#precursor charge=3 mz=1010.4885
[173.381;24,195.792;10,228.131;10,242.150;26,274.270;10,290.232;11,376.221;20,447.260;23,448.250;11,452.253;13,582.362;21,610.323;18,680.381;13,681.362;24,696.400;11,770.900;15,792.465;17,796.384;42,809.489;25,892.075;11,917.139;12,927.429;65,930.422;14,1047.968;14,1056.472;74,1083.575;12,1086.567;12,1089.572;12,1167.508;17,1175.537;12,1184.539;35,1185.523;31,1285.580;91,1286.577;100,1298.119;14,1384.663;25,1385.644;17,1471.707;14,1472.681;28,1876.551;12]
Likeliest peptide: GLALNLNLQYAN[+0.9840]GNTSVTQEMDAYASAAK (0.60); else GLALNLNLQYANGN[+0.9840]TSVTQEMDAYASAAK (0.15); else GLALNLNLQ[+0.9840]YANGNTSVTQEMDAYASAAK (0.10); else GLALNLNLQYANGNTSVTQ[+0.9840]EMDAYASAAK (0.10)
The fragments leave the site open.
Neutral mass: 3028.444 Da
Assigned peaks for the leading candidate:
242.150  b3
376.221  y4
447.260  y5
452.253  b5-17
582.362  b6
610.323  y6
681.362  y7
696.400  b7
792.465  b8-17
796.384  y8
809.489  b8
927.429  y9
1056.472  y10
1083.575  b10-17
1167.508  y11-17
1184.539  y11
1285.580  y12
1286.577  y12 13C
1384.663  y13
1385.644  y26-18^2
1471.707  y14

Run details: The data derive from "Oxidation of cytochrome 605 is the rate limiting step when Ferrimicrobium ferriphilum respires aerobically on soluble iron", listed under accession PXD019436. Taxon: Ferrimicrobium acidiphilum DSM 19497. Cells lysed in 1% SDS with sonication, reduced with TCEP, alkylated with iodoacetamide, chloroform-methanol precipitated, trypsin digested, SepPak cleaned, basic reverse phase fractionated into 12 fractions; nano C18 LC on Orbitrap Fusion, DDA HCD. The protease here was trypsin. Fragmentation: HCD; instrument: Orbitrap Fusion.